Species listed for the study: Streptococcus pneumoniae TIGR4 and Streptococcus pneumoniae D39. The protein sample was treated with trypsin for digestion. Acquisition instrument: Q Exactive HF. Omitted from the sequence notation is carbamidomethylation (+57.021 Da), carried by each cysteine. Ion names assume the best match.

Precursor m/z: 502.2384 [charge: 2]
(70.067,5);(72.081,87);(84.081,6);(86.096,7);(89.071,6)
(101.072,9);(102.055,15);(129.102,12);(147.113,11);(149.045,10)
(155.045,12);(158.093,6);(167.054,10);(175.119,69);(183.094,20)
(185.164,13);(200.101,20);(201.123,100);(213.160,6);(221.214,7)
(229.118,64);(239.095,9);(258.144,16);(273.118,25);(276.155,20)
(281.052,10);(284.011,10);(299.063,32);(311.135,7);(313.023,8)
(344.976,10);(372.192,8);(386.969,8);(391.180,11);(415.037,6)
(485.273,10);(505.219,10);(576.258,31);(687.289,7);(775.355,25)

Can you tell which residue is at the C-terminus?
Lysine, i.e. K.

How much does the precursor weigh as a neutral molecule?
Take the m/z, subtract 1.00728, multiply what remains by 2, and you get 1002.462 Da.

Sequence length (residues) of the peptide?
The peptide has 9 residues.

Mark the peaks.
147.113 y1, 276.155 y2, 391.180 y3, 505.219 y4, 576.258 y5, 775.355 y7, 229.118 b2, 129.102 y1-H2O, 258.144 y2-H2O, 687.289 y6-NH3, 201.123 a2, 200.101 internal AQ, 72.081 immonium V, 84.081 immonium K-NH3, 101.072 immonium Q, 102.055 immonium E

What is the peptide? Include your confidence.
VEAQANDEK [99%]

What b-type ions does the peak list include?
b2.

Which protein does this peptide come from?
Small ribosomal subunit protein uS19 (rpsS, Q04MN2, Streptococcus pneumoniae), residues 19 to 27.

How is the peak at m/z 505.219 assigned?
At m/z 505.219 the ion is y4, which denotes the last 4 residues (NDEK), charge 1+.

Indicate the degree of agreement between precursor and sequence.
The theoretical value, m/z 502.2382, yields a relative error of +0.4 ppm.